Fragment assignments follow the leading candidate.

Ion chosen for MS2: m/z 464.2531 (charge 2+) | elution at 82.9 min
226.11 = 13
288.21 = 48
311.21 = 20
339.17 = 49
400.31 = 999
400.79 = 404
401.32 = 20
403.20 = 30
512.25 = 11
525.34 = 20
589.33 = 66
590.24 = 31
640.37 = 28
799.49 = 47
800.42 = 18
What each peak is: 288.21 [y2 +LR]; 403.20 [y3 +D]; 589.33 [y4 +W]; 799.49 [y6 +PI]; 400.31 [y6++]; 226.11 [b3 +GAP]; 339.17 [b4 +I]; 525.34 [b5 +W]; 640.37 [b6 +D]; 590.24 [y4 13C]; 800.42 [y6 13C]
Best match: GAPIWDLR
Confidence in the match: 99%
Mods: none; Elemental formula: C43H66N12O11; Theoretical neutral mass: 926.4974 Da; Precursor mass error: -6.2 ppm; Bond coverage: 5 of 7; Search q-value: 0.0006; From protein: Uncharacterized protein (AB1Y20_013119, A0AB34IMN3); Species: Prymnesium parvum; Neutral mass: 926.492 Da; Order not shown by the fragments: G1-A2, L7-R8

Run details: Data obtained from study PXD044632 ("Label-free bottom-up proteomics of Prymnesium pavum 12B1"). Material from Prymnesium parvum was analysed. The sample: strain: 12B1; material: lyophilized cell pellet; extract: tryptic peptides (urea/SDS lysate). The enzyme used for digestion was trypsin. Acquisition: CID on Orbitrap Fusion. Expect fragment mass errors of up to 0.5 m/z.